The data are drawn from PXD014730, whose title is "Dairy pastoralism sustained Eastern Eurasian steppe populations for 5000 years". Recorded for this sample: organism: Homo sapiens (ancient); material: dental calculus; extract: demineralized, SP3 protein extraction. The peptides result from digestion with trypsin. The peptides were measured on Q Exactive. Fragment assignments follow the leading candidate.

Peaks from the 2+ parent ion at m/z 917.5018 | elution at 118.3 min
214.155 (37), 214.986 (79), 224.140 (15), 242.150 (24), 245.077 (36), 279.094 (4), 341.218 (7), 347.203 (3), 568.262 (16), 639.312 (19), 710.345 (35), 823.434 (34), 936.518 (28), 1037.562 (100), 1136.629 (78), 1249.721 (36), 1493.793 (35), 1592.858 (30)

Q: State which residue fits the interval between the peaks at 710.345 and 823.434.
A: Gap 113.089: leucine or isoleucine (L/I), residue mass 113.084.

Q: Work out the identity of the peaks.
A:
y3 347.203
y5 639.312
y6 710.345
y7 823.434
y8 936.518
y9 1037.562
y10 1136.629
y11 1249.721
y13 1493.793
y14 1592.858
b2 242.150
b3 341.218
b2-H2O 224.140
b5-NH3 568.262
a2 214.155
internal-DE 245.077

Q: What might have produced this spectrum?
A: QLVDELVTLLAYEATR [confident, 99%]

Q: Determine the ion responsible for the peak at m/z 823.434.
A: m/z 823.434 is due to y7, that is, the last 7 residues (LAYEATR), charge 1+.

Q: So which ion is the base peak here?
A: Assignment for m/z 1037.562: y9, i.e. the last 9 residues (TLLAYEATR), charge 1+.